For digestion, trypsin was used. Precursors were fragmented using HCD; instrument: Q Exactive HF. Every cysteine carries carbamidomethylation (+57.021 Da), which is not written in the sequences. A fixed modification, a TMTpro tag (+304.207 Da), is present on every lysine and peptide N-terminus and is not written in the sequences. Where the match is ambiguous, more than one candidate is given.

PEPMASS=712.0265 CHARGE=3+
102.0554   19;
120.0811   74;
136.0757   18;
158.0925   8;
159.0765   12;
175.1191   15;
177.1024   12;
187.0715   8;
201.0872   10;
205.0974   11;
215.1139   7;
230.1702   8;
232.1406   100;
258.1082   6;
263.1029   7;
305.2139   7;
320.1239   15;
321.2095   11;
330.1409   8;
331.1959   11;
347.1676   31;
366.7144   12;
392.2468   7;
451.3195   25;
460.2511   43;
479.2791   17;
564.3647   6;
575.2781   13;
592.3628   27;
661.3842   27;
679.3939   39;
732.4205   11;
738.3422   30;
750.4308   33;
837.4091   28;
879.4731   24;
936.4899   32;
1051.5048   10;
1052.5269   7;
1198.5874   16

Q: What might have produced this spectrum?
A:
1. SSLSAEGFDVVYDIN[Deamidated]GR 0.99

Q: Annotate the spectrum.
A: [(175.1191, "y1"), (232.1406, "y2"), (347.1676, "y3"), (460.2511, "y4"), (575.2781, "y5"), (738.3422, "y6"), (837.4091, "y7"), (1051.5048, "y9"), (392.2468, "b1"), (479.2791, "b2"), (592.3628, "b3"), (679.3939, "b4"), (750.4308, "b5"), (879.4731, "b6"), (936.4899, "b7"), (1198.5874, "b9"), (158.0925, "y1-NH3"), (215.1139, "y2-NH3"), (330.1409, "y3-NH3"), (661.3842, "b4-H2O"), (732.4205, "b5-H2O"), (564.3647, "a3"), (159.0765, "internal SA"), (177.1024, "internal GF-CO"), (187.0715, "internal EG"), (201.0872, "internal AE"), (205.0974, "internal GF"), (258.1082, "internal AEG"), (263.1029, "internal FD"), (320.1239, "internal GFD"), (102.0554, "imm E"), (120.0811, "imm F"), (136.0757, "imm Y"), (305.2139, "cleaved tag")]